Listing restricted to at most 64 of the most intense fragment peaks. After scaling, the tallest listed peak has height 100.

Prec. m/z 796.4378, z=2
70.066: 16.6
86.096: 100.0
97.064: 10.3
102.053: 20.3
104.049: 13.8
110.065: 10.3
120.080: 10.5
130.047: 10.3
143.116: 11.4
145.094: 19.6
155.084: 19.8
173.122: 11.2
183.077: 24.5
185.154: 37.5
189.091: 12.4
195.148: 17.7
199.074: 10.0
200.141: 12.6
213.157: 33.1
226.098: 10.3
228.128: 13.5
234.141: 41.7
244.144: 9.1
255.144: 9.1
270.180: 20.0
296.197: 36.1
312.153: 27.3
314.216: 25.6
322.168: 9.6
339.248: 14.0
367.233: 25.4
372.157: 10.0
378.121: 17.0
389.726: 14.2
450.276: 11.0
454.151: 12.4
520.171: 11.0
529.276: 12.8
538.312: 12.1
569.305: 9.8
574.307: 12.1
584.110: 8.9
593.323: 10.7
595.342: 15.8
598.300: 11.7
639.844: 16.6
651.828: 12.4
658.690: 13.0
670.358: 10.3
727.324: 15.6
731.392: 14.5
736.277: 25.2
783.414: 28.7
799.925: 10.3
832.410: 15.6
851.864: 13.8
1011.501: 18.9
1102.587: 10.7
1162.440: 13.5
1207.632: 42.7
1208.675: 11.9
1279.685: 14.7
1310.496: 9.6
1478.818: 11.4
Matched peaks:
ion	m/z
y7	783.414
y9 +DI	1011.501
y11 +PV	1207.632
y12++ +A	639.844
y14 +VT	1478.818
b2 +IV	213.157
b3 +T	314.216
y14-NH3++	731.392
b2-H2O	195.148
b3-H2O	296.197
b4-H2O	367.233
internal-PVD	312.153
imm P	70.066
imm L/I	86.096
Peptide matches:
1. IVTAPVDILSYAAMK (prob. 0.85)
PTMs: none | Chemical formula: C73H122N16O21S | Calculated monoisotopic mass: 1590.8691 Da | Matched intensity: 37% | Bonds covered: 6 of 14 | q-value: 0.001 | Neutral mass: 1590.861 Da

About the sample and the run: The sample comes from Apis mellifera. The study catalogues the proteins of honeybee sperm. Sperm was separated from seminal fluid of pooled ejaculates from sexually mature males and analysed by 2D PAGE with LC-MS of spots and by gel-free MudPIT. The sample: material: sperm; time: adult male, 2-3 weeks after emergence; method: MudPIT, strong cation exchange then C18, Agilent QTOF. The protease here was trypsin.